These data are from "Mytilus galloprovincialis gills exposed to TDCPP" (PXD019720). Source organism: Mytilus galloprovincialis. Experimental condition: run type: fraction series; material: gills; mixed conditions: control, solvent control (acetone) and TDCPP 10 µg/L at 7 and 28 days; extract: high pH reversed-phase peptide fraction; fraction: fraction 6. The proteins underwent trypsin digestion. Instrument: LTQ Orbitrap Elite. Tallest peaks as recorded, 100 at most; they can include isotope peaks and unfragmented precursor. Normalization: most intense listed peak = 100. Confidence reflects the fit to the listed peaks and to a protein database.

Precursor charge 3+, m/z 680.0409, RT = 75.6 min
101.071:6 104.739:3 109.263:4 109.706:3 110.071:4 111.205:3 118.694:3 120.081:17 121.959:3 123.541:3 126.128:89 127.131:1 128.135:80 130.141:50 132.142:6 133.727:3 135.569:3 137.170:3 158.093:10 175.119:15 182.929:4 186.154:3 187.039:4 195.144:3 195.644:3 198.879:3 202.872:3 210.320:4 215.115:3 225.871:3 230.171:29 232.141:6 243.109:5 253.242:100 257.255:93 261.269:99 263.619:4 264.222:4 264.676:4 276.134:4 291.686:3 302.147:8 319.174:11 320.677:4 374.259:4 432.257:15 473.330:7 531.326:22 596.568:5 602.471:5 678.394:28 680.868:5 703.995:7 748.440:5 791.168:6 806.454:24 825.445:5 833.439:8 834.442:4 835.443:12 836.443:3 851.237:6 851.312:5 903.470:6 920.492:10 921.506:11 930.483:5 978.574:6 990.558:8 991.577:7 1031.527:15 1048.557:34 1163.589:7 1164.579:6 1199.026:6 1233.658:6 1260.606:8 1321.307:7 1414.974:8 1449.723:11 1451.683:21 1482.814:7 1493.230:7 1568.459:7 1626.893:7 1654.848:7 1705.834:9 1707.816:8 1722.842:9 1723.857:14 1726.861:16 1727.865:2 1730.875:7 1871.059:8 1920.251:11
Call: [TMT6plex]-K[TMT6plex]SSNDQNQFVLSGR
Confidence: 99%
Mods: a TMT 6/10/11-plex tag on the N-terminus and a TMT 6/10/11-plex tag on K1
Chemical formula: C81[13C]8H146N24[15N]2O28
Theoretical neutral mass: 2037.1009 Da
Intensity explained: 44%
Organism: Mytilus galloprovincialis
Residues the ladder does not order: S2-N4
Assigned peaks:
126.128,reporter
128.135,reporter
130.141,reporter
1048.557,y9
230.171,intact tag
678.394,y6
806.454,y7
531.326,y5
1451.683,y13
120.081,Imm-F
1031.527,y9-NH3
432.257,y4
175.119,y1
319.174,y3
158.093,y1-NH3
920.492,y8
302.147,y3-NH3
990.558,b5
1260.606,y11-NH3
1163.589,y10
232.141,y2
903.470,y8-NH3
101.071,Imm-Q
215.115,y2-NH3
127.131,reporter